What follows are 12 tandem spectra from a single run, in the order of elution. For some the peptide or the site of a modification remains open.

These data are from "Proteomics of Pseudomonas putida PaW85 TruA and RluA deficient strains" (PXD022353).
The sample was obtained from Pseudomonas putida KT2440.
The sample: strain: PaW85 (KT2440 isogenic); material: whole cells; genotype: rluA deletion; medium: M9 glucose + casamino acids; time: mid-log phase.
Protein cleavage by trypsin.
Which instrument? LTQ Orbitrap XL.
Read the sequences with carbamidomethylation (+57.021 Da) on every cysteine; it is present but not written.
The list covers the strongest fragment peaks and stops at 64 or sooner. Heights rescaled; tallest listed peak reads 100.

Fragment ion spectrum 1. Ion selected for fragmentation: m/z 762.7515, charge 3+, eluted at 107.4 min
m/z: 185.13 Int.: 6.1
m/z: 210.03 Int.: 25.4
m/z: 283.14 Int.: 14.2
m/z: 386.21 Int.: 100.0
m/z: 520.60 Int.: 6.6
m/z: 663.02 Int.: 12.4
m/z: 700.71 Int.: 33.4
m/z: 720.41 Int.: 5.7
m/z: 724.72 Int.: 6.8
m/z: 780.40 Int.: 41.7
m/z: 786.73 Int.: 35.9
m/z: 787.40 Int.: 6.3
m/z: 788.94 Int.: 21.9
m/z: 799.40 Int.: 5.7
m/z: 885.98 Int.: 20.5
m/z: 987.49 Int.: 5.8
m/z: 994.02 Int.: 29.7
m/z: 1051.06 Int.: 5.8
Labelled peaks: 720.41: y12(2+), 788.94: y13(2+), 885.98: y15(2+), 994.02: y17(2+), 663.02: y17(3+), 700.71: y18(3+), 185.13: b2
Interpretation: LALSEGHHVLFRPHEVSLSR with an M+2 precursor, probability 0.90
Matched intensity: 34%
Source protein: Sulfate/thiosulfate import ATP-binding protein CysA (cysA, Q88CL2)
Location: 243-262

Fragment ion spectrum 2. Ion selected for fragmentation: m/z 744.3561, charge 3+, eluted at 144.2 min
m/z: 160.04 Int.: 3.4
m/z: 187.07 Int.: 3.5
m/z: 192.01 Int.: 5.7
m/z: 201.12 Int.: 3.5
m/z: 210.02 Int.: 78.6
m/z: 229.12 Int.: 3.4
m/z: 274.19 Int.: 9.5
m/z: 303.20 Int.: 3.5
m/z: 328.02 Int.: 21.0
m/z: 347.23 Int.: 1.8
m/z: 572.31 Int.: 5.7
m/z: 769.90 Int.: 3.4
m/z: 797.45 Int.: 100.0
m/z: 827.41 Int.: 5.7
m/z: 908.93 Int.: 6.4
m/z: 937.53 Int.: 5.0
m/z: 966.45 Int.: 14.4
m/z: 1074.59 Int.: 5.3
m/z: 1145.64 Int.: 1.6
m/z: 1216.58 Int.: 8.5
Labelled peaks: 303.20: y3, 937.53: y9, 1074.59: y10, 1145.64: y11, 769.90: y14(2+), 827.41: y15(2+), 908.93: y16(2+), 966.45: y17(2+), 187.07: b2
Interpretation: ADIDYN(deam)TYEAHTTYGVIGVK, probability 0.90
Precursor error: +1.6 ppm
Matched intensity: 17%
Source protein: Small ribosomal subunit protein uS3 (rpsC, Q88QM9)
Location: 180-199

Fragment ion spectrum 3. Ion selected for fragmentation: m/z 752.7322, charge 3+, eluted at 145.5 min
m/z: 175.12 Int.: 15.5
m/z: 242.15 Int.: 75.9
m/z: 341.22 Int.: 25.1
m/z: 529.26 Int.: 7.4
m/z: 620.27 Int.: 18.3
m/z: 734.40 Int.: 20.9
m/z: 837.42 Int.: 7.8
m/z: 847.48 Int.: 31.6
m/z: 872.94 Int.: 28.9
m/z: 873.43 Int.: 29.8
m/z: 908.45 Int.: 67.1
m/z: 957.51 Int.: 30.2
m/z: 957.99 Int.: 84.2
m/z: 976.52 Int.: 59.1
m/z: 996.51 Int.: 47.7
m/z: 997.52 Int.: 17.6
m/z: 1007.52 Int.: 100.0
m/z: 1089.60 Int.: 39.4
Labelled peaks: 175.12: y1, 837.42: y15(2+), 872.94: y16(2+), 908.45: y17(2+), 957.99: y18(2+), 1007.52: y19(2+), 242.15: b2, 341.22: b3
Interpretation: LQVVAASEVVGMDERPSQALR with an M+1 precursor, probability 0.90
Matched intensity: 57%
Source protein: Phosphate acyltransferase (plsX, Q88LL8)
Location: 60-80

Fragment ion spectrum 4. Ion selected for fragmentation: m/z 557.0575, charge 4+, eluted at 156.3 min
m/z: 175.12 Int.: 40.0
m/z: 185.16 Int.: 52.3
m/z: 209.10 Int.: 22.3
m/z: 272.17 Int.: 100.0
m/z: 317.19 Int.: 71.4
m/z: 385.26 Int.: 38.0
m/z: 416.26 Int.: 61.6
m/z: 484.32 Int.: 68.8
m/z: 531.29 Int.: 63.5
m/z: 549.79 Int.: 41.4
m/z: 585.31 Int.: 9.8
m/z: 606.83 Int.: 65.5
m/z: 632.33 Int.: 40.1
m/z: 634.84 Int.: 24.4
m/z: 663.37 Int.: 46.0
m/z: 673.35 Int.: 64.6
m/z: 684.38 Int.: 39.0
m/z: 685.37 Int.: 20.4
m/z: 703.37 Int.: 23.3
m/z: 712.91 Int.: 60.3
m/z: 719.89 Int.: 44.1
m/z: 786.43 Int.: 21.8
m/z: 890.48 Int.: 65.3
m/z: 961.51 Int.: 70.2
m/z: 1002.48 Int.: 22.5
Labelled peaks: 175.12: y1, 272.17: y2, 385.26: y3, 484.32: y4, 890.48: y8, 961.51: y9, 549.79: y10(2+), 585.31: y11(2+), 634.84: y12(2+), 684.38: y13(2+), 719.89: y14(2+), 673.35: b7, 786.43: b8, 209.10: internal AH
Interpretation: TKLSN(deam)GALAVVAHAGGYEVIPR with an M+1 precursor, probability 0.90
Matched intensity: 55%
Source protein: Nucleoprotein/polynucleotide-associated enzyme (PP_1658, Q88MB6)
Location: 117-138

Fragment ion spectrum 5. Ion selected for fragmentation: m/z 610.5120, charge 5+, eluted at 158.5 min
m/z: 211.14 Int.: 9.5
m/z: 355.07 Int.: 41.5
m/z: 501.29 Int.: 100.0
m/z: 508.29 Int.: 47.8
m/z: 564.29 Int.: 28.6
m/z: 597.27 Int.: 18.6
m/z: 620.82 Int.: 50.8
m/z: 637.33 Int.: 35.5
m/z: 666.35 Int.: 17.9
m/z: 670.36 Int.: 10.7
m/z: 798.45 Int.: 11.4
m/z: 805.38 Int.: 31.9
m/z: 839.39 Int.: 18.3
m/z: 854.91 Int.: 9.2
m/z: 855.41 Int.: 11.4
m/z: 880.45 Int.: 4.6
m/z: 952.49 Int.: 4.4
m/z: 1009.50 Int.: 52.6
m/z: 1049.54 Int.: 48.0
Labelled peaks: 508.29: y4, 637.33: y5, 952.49: y8, 1049.54: y9, 805.38: y14(2+), 854.91: y15(2+), 564.29: b11(2+), 620.82: b12(2+), 670.36: b13(2+), 855.41: y15(2+) M+1
Interpretation: RGDKVPANASMLVVDDSDKPAMLEGIYR with an M+1 precursor, probability 0.90
Matched intensity: 50%
Source protein: DUF748 domain-containing protein (PP_4704, Q88DW4)
Location: 862-889

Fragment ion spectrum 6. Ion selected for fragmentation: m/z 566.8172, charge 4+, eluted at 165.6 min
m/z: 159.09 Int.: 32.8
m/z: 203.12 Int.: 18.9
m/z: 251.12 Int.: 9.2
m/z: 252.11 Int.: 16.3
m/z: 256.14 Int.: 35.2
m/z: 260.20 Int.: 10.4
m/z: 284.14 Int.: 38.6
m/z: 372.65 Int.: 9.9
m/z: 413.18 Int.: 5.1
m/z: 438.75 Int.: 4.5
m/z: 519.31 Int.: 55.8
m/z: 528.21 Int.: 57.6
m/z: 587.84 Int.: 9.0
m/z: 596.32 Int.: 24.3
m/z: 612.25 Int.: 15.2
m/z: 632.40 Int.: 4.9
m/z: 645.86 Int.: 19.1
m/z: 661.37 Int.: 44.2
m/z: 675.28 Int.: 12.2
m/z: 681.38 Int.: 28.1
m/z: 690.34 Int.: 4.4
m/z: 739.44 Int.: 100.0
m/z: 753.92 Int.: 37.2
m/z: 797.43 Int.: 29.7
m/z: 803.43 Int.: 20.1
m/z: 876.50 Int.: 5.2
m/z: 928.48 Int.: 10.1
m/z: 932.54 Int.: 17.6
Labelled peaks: 739.44: y7, 876.50: y8, 438.75: y8(2+), 596.32: y11(2+), 645.86: y12(2+), 681.38: y13(2+), 803.43: b7
Interpretation: LKEFGVEVAVDSIHPGPVITR with an M+1 precursor, probability 0.90
Matched intensity: 30%
Source protein: DNA translocase FtsK (ftsK, Q88FS8)
Location: 371-391

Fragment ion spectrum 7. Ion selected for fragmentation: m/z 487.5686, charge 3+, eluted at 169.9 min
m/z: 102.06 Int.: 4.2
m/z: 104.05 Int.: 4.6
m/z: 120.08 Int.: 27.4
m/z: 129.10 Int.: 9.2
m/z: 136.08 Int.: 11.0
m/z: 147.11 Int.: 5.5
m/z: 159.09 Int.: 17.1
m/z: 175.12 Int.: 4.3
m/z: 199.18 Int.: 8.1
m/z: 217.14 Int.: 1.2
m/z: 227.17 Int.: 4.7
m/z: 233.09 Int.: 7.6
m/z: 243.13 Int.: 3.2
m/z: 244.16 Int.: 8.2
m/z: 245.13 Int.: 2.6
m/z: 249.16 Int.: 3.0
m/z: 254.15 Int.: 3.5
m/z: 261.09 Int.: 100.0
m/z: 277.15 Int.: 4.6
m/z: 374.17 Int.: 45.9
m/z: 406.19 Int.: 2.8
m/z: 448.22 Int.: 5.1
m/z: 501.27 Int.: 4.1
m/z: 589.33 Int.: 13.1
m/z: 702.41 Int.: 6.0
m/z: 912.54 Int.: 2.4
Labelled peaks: 147.11: y1, 244.16: y2, 501.27: y4, 277.15: b2, 406.19: b3, 129.10: y1-H2O, 249.16: a2, 102.06: imm E, 120.08: imm F, 136.08: imm Y, 159.09: imm W
Interpretation: LYEYFGWEQPK with an M+1 precursor, probability 0.90
Matched intensity: 31%
Source protein: Glutamate--tRNA ligase (gltX, Q88LF6)
Location: 227-237

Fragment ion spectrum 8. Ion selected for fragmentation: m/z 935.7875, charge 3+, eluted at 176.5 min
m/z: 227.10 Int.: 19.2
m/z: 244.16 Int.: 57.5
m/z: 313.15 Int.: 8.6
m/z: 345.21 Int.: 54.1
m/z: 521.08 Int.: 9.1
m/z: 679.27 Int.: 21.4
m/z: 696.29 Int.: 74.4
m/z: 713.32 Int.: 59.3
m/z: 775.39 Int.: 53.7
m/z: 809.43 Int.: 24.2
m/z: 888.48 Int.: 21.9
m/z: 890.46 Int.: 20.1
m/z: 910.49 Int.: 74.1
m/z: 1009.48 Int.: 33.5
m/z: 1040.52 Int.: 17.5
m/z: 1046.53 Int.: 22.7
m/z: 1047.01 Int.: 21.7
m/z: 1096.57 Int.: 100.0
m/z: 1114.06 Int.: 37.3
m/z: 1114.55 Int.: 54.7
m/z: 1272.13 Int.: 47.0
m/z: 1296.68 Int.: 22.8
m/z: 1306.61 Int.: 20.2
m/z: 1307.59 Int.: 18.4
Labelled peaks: 244.16: y2, 345.21: y3, 809.43: y7, 910.49: y8, 1096.57: y9, 1296.68: y11, 890.46: y16(2+), 1046.53: y19(2+), 713.32: b7, 696.29: b7-NH3, 313.15: internal PNT
Interpretation: ANDGNQLPNTPNNSASLWTTYSITPK with an M+1 precursor, probability 0.85
Matched intensity: 58%
Source protein: Outer membrane ferric siderophore receptor (PP_0861, Q88PI9)
Location: 657-682

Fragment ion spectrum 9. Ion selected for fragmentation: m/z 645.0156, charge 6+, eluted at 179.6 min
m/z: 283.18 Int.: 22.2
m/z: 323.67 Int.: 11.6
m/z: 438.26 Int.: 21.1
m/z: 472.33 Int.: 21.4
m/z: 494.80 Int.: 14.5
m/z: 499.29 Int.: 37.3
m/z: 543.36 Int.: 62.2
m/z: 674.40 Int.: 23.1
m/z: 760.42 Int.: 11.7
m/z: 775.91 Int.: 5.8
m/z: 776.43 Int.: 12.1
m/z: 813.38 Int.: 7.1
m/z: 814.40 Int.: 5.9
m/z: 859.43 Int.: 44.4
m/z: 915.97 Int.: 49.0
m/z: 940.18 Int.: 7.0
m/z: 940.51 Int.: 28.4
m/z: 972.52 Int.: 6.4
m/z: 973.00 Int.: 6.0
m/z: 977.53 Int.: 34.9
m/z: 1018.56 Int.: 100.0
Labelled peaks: 323.67: y6(2+), 1018.56: y9, 859.43: y15(2+), 915.97: y16(2+), 972.52: y17(2+), 940.18: y25(3+), 814.40: b8-H2O, 283.18: internal PGK, 940.51: y25(3+) M+1
Interpretation: AQTETSITLTPGKHTLQLILGDQYHVPFKPSVESK with an M+1 precursor, probability 0.55

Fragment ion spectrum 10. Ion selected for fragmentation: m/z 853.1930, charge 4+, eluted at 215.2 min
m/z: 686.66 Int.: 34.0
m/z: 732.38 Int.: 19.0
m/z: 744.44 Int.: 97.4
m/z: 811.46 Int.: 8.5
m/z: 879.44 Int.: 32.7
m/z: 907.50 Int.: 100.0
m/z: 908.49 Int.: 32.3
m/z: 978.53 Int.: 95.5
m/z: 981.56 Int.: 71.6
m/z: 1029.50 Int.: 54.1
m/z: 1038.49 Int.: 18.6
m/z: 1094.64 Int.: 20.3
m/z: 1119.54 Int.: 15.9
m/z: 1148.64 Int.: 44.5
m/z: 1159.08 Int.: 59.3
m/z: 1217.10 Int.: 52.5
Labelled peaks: 744.44: y7, 907.50: y8, 978.53: y9, 1148.64: y11, 1038.49: b18(2+), 1159.08: b21(2+), 1029.50: b18-H2O(2+)
Interpretation: NDLKRNPFHPFSSFDTATLAGLAYGQTVLAR with an M+2 precursor, probability 0.40 / NDIKRNPFHPFSSFDTATLAGLAYGQTVLAR with an M+2 precursor, probability 0.15
The I/L forms fit the peaks equally well.

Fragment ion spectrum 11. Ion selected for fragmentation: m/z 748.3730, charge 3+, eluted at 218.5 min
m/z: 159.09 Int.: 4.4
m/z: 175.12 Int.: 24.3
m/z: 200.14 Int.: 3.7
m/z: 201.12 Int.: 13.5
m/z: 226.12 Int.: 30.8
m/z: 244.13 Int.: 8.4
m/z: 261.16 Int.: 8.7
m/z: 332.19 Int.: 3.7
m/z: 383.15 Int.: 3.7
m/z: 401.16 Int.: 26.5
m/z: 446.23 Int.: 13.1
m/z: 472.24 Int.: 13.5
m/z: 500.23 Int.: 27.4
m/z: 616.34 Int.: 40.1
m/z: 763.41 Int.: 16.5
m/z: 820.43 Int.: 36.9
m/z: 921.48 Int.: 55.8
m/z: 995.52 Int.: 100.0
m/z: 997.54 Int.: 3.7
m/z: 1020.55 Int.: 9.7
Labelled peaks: 261.16: y3, 332.19: y4, 446.23: y5, 616.34: y7, 763.41: y8, 820.43: y9, 921.48: y10, 1020.55: y11, 244.13: b3, 226.12: b3-H2O, 201.12: internal VT, 159.09: imm W
Interpretation: ATALGQWCQGFVTGFGLNAGGK with an M+3 precursor, probability 0.90
Matched intensity: 54%
Source protein: UPF0149 protein PP_5201 (PP_5201, Q88CI0)
Location: 99-120

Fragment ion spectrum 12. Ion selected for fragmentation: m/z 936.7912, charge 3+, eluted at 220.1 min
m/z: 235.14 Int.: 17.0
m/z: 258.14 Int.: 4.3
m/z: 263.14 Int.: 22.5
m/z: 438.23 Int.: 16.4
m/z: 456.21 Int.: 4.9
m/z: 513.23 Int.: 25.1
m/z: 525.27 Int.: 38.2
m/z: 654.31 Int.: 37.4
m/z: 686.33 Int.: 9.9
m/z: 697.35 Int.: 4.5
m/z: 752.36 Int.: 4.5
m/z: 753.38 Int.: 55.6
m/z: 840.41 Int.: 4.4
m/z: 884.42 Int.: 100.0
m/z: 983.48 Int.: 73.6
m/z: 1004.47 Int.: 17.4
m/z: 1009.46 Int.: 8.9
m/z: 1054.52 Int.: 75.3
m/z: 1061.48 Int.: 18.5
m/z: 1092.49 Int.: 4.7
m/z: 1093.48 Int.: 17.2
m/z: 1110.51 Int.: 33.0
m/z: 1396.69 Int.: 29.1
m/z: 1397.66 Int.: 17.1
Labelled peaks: 438.23: y3, 525.27: y4, 654.31: y5, 753.38: y6, 884.42: y7, 983.48: y8, 1054.52: y9, 1396.69: y13, 263.14: b2, 752.36: b6, 1009.46: b8, 1110.51: b9, 258.14: y2-NH3, 1092.49: b9-H2O, 1093.48: b9-NH3, 235.14: a2
Interpretation: YVVENFQETP(ox)SVGDGLAVMVESYQK with an M+3 precursor, probability 0.90
Matched intensity: 84%
Source protein: Outer membrane protein assembly factor BamD (bamD, Q88Q73)
Location: 199-223